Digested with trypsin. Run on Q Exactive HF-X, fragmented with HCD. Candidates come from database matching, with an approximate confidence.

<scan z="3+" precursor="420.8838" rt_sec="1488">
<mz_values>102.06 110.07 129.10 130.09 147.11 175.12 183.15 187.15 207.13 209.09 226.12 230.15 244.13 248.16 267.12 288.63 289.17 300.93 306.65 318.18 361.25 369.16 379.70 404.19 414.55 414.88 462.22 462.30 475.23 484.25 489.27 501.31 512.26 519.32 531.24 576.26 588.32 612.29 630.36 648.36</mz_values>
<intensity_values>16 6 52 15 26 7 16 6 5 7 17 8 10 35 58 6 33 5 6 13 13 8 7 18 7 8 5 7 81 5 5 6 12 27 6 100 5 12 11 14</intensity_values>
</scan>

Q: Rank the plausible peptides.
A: RM(ox)SANPIAN(deam)GGR
Assignment confidence: 90%

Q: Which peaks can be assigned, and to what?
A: y1 = 175.12, b5^2+ = 288.63, y3 = 289.17, y4 = 404.19, precursor-H2O^3+ = 414.88, b4 = 462.22, y5 = 475.23, b5-CH4SO = 512.26, b5 = 576.26, y6 = 588.32

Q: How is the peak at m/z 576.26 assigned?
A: The ion observed at m/z 576.26 is b5. It represents the first 5 residues (RMSAN), charge 1+.

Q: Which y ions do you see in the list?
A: y1, y3, y4, y5 and y6.

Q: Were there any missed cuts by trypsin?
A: The chain stayed uncut after R1, which makes 1.